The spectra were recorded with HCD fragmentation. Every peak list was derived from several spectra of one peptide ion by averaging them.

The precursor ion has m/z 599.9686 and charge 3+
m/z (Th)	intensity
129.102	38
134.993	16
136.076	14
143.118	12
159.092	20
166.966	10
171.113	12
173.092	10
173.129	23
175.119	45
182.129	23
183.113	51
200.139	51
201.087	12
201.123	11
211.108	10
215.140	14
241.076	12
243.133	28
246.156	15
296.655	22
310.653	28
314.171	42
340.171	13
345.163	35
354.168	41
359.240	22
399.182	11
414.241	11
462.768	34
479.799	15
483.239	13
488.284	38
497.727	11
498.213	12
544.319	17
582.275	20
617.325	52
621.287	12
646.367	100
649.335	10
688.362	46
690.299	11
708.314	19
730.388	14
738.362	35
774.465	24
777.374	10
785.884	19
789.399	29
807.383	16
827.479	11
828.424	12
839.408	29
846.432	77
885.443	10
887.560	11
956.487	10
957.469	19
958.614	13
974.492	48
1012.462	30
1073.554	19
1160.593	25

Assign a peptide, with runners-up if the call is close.
QVGLCHSVQGTAEELAR - 0.99

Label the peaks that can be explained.
mz,ion
846.43,y_8
617.33,y_5
200.14,a_2
974.49,y_9
688.36,y_6
175.12,y_1
314.17,int(ELA)
354.17,b_7-18^2
488.28,y_4
310.65,b_6-18^2
243.13,int(EL)
1160.59,y_11
359.24,y_3
785.88,y_15^2
708.31,b_7-17
1073.55,y_10
957.47,y_9-17
807.38,b_8-17
246.16,y_2
215.14,int(EL-28)
483.24,b_5-18
241.08,int(CH)
828.42,y_8-18
171.11,int(GL)
621.29,b_6-17
143.12,int(GL-28)
201.09,int(AE)
211.11,b_2-17
956.49,y_9-18
777.37,y_15-17^2
173.09,int(TA)
649.34,y_12^2

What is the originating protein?
Alpha-galactosidase (melA, P06720), residues 169 to 185.